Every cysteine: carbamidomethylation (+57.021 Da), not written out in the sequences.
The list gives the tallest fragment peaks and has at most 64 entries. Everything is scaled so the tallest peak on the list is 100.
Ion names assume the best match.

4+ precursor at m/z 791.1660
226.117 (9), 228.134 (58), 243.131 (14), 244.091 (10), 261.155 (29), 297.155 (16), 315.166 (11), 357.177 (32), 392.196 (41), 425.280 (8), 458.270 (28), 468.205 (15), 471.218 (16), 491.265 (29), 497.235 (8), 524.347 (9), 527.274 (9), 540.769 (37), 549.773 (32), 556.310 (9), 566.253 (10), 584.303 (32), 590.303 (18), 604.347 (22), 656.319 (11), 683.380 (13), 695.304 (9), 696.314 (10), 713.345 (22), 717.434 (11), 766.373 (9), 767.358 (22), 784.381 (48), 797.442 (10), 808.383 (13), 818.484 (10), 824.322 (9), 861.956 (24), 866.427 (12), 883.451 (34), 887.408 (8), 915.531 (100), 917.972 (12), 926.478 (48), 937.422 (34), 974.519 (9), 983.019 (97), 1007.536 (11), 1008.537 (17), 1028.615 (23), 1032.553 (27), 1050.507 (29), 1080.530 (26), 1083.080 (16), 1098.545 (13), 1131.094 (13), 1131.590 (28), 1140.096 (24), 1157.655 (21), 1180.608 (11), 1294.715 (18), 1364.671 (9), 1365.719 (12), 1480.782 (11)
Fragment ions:
915.53: y8+
983.02: y17++
228.13: b2+
784.38: b7+
926.48: y16++
392.20: y3+
883.45: b8+
584.30: b5+
357.18: b3+
261.16: y2+
491.27: y4+
458.27: y8++
1131.59: y20-NH3++
1032.55: y18++
1080.53: b10-H2O+
1140.10: y20++
861.96: y15++
1028.62: y9+
713.35: b6+
604.35: y5+
767.36: b7-NH3+
1157.66: y10+
1294.72: y11+
471.22: b4+
297.16: internal VNT-H2O
1083.08: y19++
243.13: internal IE
1098.55: b10+
1131.09: y20-H2O++
683.38: y12++
866.43: b8-NH3+
917.97: y16-NH3++
717.43: y6+
1480.78: y13+
315.17: internal VNT
818.48: y7+
244.09: internal EN
797.44: y14++
696.31: b6-NH3+
766.37: b7-H2O+
556.31: a5+
524.35: internal PTLLV
Matches:
1) VQENIEAVNTVLEEIDAHEIPTLLVMNK | 99%
Molecular formula: C138H229N35O47S; Precursor mass error: +0.7 ppm; Explained intensity: 76%; Backbone bonds with an ion: 25 of 27; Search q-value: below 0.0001; Species: Escherichia coli; Neutral mass: 3160.635 Da; Order taken from the database: V1-Q2, N27-K28

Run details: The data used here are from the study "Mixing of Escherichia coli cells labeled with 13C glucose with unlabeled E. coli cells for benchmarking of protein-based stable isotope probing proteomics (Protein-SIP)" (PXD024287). Sample organism: Escherichia coli. Sample details: strain: K-12; material: cell pellet; medium: M9 minimal medium with glucose. Enzyme used for proteolysis: trypsin. These are HCD spectra acquired on Q Exactive Plus.